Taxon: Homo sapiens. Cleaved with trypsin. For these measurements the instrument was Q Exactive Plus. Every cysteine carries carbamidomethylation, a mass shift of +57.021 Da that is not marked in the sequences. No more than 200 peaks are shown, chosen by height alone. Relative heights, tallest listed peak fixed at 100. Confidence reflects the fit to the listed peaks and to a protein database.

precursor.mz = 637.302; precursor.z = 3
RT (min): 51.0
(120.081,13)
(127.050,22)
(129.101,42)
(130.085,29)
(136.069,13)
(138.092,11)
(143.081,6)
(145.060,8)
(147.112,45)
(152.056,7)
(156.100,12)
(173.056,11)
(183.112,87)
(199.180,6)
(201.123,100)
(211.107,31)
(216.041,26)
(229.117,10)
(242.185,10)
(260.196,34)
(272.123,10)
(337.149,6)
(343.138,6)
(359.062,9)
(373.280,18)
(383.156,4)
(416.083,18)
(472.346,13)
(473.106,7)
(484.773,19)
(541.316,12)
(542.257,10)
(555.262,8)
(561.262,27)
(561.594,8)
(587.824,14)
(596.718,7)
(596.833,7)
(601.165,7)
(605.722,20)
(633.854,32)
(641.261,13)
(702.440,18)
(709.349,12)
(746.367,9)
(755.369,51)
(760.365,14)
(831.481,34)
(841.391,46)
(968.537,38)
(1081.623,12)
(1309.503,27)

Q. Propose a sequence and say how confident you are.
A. EVGDY[Phospho]GQLHETEVLLK
Posterior probability: 99%
Not ruled out: n/a

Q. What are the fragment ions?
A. 129.101: y1-H2O | 130.085: y1-NH3 | 145.060: internal GD-CO | 147.112: y1 | 173.056: internal GD | 201.123: a2 | 211.107: b2-H2O | 216.041: imm(Y(ph)) | 229.117: b2 | 242.185: y2-H2O | 260.196: y2 | 272.123: internal VGD | 359.062: internal DY[Phospho] | 373.280: y3 | 383.156: b4-H2O | 416.083: internal GDY[Phospho] | 472.346: y4 | 473.106: internal GDY[Phospho]G | 484.773: y8^2 | 541.316: y9^2 | 542.257: y13^3 | 561.262: y14^3 | 561.594: y14^3 isotope | 596.833: y10-NH3^2 | 633.854: y11^2 | 702.440: y6 | 746.367: y12-H2O^2 | 755.369: y12^2 | 831.481: y7 | 841.391: y14^2 | 968.537: y8 | 1081.623: y9 | 1309.503: b11